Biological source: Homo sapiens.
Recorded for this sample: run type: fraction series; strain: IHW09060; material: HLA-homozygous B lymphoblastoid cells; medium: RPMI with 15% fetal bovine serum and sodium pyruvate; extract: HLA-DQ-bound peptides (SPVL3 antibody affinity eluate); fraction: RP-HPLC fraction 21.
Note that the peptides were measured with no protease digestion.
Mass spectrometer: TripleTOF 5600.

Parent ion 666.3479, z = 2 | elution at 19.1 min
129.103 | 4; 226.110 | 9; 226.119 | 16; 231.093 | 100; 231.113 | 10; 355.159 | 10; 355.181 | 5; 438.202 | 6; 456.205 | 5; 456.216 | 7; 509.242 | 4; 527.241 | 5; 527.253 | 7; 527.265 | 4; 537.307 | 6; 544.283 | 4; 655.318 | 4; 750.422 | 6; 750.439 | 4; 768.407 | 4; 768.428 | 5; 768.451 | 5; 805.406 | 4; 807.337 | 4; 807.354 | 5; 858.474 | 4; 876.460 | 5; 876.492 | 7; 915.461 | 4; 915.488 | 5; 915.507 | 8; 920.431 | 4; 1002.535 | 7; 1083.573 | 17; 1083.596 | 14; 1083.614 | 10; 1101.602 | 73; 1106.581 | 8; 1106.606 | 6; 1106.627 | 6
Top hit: PQETAKLFSVPD - 0.99
Formula: C60H94N14O20
Calculated monoisotopic mass: 1330.6769 Da
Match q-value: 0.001
Source protein: Major vault protein (MVP, Q14764)
Fragment ions:
mz,ion
231.09,y2+
876.49,y8+
1106.58,y10+
226.12,b2+
355.16,b3+
456.21,b4+
527.24,b5+
655.32,b6+
768.43,b7+
915.49,b8+
1002.54,b9+
1101.60,b10+
858.47,y8-H2O+
438.20,b4-H2O+
509.24,b5-H2O+
750.42,b7-H2O+
1083.57,b10-H2O+